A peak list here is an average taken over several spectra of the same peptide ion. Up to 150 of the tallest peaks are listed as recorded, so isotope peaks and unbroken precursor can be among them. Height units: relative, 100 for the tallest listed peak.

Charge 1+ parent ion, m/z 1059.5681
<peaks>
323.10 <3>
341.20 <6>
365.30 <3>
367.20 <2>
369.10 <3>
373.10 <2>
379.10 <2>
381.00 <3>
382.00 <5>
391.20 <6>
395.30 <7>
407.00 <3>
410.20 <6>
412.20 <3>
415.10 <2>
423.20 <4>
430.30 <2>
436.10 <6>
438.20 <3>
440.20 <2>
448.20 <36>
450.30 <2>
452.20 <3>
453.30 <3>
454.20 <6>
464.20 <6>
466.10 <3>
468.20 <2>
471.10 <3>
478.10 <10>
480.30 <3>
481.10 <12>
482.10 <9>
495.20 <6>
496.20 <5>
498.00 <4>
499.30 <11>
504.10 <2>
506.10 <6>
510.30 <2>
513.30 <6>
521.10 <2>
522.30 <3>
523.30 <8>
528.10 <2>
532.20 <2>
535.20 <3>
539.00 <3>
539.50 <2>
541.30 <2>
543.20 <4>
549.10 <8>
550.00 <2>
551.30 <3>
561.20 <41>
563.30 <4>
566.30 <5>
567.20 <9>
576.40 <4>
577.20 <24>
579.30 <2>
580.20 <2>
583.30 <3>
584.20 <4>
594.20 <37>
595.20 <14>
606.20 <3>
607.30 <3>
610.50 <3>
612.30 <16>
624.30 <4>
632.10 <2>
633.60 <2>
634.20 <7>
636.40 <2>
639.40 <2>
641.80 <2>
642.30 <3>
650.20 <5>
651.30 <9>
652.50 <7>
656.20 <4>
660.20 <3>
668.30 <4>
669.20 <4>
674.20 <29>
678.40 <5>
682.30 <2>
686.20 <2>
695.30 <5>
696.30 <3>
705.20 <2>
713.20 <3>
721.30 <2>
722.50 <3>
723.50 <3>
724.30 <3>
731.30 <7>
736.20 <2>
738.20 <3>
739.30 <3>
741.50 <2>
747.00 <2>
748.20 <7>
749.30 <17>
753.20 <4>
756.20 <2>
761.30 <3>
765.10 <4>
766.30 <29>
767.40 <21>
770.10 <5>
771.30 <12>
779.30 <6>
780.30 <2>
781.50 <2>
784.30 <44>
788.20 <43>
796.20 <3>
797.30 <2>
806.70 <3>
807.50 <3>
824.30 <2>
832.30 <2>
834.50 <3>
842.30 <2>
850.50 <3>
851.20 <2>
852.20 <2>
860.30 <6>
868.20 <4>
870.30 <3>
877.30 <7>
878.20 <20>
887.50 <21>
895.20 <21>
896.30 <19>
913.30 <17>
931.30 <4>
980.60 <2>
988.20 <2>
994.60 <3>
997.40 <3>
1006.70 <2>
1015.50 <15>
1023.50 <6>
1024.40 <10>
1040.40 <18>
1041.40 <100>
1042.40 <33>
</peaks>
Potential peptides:
* ATVNLLGDEK (99%)
PTMs: none
Chemical formula: C45H78N12O17
Share of listed intensity explained: 44%
Bonds covered: 7 of 9
Protein match: Receptor expression-enhancing protein 5 (Reep5, B2RZ37)
Protein positions: 177-186
Species: Rattus norvegicus
Order not shown by the fragments: A1-T2, G7-D8
Fragment assignments: 448.20 (y4+); 481.10 (b5-H2O+); 499.30 (b5+); 561.20 (y5+); 594.20 (b6-H2O+); 595.20 (b6-H2O+ iso1); 612.30 (b6+); 651.30 (b7-H2O+); 674.20 (y6+); 766.30 (b8-H2O+); 771.30 (y7-NH3+); 784.30 (b8+); 788.20 (y7+); 887.50 (y8+); 895.20 (b9-H2O+); 913.30 (b9+); 1041.40 (p-H2O+)

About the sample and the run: The biological source of the sample is Rattus norvegicus. Method used for fragmentation: CID. The fragment scans are low resolution (about ±0.5 m/z).